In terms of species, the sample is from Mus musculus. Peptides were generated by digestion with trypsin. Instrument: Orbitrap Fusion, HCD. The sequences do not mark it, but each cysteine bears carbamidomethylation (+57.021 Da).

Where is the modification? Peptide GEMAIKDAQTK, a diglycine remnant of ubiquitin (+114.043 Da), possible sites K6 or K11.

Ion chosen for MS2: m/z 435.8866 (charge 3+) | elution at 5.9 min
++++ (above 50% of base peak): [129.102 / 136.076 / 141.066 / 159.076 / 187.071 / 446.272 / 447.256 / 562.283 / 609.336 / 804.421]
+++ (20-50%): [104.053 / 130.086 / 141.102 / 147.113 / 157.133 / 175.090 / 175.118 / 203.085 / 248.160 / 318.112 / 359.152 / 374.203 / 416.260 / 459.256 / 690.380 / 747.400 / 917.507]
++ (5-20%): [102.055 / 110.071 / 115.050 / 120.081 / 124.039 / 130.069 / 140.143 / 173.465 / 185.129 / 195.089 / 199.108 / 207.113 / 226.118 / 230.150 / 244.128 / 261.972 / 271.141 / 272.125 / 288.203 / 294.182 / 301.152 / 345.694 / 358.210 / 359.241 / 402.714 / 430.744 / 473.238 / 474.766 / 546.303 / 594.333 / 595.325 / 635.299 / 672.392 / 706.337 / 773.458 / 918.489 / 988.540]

When tested against y2 at 248.160, y4 at 447.256 and y5 at 562.283, the placement at K6 holds and the placement at K11 does not. The modification sits at K6, so the peptide is GEMAIK(gg)DAQTK.

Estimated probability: 99%
Annotated peaks: {"102.055": "imm. E", "104.053": "imm. M", "129.102": "y1-H2O", "130.086": "y1-NH3", "147.113": "y1", "159.076": "a2", "187.071": "b2", "230.150": "y2-H2O", "248.160": "y2", "301.152": "internal-AQT", "318.112": "b3", "358.210": "y3-H2O", "402.714": "y6++", "447.256": "y4", "459.256": "y7++", "562.283": "y5", "804.421": "y6", "917.507": "y7", "988.540": "y8"}